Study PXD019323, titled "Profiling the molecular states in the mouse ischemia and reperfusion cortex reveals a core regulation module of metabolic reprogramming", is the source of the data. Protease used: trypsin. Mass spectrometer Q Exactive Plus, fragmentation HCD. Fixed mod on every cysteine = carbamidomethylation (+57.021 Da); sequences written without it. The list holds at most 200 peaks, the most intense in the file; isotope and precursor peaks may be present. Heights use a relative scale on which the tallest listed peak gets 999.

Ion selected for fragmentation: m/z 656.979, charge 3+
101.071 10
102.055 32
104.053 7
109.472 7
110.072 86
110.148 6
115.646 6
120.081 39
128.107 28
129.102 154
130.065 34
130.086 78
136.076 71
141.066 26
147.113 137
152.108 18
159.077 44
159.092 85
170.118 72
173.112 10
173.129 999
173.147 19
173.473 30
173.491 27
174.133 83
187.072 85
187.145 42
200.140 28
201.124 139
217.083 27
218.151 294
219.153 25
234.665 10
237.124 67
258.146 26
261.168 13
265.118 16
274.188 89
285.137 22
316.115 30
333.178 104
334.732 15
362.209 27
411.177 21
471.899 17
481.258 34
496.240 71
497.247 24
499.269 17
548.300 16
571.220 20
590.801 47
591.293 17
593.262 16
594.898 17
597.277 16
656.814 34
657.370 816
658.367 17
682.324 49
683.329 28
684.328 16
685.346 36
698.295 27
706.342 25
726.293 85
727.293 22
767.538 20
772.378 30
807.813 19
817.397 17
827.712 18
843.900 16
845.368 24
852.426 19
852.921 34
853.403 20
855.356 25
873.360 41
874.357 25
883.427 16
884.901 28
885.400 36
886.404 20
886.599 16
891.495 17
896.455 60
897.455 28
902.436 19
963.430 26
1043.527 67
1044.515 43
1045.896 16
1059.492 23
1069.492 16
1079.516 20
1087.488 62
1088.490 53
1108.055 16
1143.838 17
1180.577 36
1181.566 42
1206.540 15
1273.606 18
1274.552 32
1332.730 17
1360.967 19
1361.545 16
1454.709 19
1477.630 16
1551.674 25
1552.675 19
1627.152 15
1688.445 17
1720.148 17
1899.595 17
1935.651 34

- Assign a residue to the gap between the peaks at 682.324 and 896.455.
  The distance between the peaks is 214.131, which fits the residue mass of lysine (K) with hydroxyisobutyrylation, 214.132.

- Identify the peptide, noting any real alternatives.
  SLGEESWHFK[+86.0368]WYDAK (0.90)

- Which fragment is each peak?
  173.129 (a2), 218.151 (y2), 129.102 (y1-H2O), 201.124 (b2), 147.113 (y1), 333.178 (y3), 110.072 (immonium H), 159.092 (immonium W), 187.072 (int(GE)), 130.086 (y1-NH3), 136.076 (immonium Y), 496.240 (y4), 1043.527 (y7), 896.455 (y6), 682.324 (y5), 590.801 (y8²⁺), 159.077 (int(GE-CO)), 120.081 (immonium F), 685.346 (int(WHFK[+86.0368])), 885.400 (y13²⁺ iso1), 1180.577 (y8), 102.055 (immonium E), 316.115 (int(GEE)), 897.455 (y6 iso1), 884.901 (y13²⁺), 683.329 (y5 iso1), 200.140 (y2-H2O), 362.209 (int(FK[+86.0368])), 217.083 (int(ES)), 258.146 (b3), 219.153 (y2 iso1), 497.247 (y4 iso1), 285.137 (int(HF)), 411.177 (int(SWH)), 499.269 (int(HFK[+86.0368])), 684.328 (y5 iso2)

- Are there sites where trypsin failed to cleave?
  No.

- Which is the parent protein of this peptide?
  Neural cell adhesion molecule 1 (Ncam1, P13595), residues 540 to 554.

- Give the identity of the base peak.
  Ion a2 is the peak at m/z 173.129: the first 2 residues (SL), charge 1+, minus CO.

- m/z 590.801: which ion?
  m/z 590.801 represents y8²⁺, namely the last 8 residues (HFKWYDAK), charge 2+.